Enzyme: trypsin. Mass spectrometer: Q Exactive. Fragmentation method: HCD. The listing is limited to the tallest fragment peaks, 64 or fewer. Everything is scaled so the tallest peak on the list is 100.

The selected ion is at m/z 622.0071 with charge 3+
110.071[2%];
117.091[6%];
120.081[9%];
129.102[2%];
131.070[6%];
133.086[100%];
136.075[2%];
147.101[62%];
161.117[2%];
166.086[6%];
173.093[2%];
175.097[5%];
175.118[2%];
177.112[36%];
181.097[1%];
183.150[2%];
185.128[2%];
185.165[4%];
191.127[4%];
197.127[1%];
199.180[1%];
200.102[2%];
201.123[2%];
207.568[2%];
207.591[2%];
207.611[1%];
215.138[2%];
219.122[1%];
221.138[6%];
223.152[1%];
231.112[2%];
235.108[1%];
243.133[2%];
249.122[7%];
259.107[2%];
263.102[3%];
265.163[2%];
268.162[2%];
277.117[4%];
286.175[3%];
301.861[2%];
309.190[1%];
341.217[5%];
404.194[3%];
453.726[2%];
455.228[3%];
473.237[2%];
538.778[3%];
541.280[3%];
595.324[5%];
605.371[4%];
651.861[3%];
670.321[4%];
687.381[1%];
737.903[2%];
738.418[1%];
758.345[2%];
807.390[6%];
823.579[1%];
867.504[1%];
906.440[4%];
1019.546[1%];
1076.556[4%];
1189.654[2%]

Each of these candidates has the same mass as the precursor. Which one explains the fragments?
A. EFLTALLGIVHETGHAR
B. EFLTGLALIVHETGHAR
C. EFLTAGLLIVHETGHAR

A.

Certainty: 0.99
Marked peaks: 120.08: Imm-F, 249.12: a_2, 807.39: y_7, 595.32: y_11^2+, 1076.56: y_10, 670.32: y_6, 277.12: b_2, 906.44: y_8, 404.19: y_7^2+, 538.78: y_10^2+, 541.28: y_5, 651.86: y_12^2+, 110.07: Imm-H, 175.12: y_1, 453.73: y_8^2+, 737.90: y_14^2+, 259.11: b_2-H2O, 1189.65: y_11, 473.24: b_4-H2O, 687.38: y_13^2+, 1019.55: y_9